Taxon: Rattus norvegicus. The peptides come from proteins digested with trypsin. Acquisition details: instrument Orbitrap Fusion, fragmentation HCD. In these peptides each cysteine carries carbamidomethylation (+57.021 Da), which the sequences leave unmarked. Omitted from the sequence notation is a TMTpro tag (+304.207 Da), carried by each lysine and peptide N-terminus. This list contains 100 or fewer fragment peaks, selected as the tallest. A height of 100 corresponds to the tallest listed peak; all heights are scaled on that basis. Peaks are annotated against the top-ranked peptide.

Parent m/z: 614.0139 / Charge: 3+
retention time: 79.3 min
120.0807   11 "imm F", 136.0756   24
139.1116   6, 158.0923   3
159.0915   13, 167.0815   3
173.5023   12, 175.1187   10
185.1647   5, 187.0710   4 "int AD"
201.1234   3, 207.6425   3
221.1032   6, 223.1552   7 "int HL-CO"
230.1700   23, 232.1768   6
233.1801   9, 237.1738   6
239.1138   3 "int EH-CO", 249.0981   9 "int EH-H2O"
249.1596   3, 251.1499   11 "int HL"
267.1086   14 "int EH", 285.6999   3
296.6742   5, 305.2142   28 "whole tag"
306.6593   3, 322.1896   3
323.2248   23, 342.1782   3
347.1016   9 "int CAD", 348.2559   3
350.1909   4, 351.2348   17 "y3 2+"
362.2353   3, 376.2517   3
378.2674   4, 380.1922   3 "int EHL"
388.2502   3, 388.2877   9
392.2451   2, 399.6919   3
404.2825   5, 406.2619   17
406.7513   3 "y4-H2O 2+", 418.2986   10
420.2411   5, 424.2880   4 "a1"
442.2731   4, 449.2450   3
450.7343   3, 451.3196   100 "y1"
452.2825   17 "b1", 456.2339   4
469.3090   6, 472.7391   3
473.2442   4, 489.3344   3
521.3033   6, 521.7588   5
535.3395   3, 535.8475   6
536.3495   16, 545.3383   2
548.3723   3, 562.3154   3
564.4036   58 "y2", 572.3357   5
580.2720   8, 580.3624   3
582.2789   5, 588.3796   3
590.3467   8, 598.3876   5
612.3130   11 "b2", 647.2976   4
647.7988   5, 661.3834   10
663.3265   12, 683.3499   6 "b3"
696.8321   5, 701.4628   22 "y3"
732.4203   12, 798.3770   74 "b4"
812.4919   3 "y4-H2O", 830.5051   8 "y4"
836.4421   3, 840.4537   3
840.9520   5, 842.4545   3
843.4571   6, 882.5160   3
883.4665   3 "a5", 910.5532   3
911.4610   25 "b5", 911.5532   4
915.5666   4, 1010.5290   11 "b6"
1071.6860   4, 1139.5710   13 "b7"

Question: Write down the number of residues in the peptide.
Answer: 10 amino acid residues.

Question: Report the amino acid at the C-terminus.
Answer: Lysine, written K.

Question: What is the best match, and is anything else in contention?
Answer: FCADLVEHLK (0.99)

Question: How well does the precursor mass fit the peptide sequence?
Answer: Using the theoretical m/z of 614.0143, one obtains an error of -0.6 ppm.

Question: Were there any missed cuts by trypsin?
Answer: Missed cleavages: none.

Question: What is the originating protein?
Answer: Phosphoribosyl transferase domain containing 1 (Prtfdc1, A0ABK0LLE0), residues 123 to 132; the same sequence is also encoded elsewhere (other genes: 1).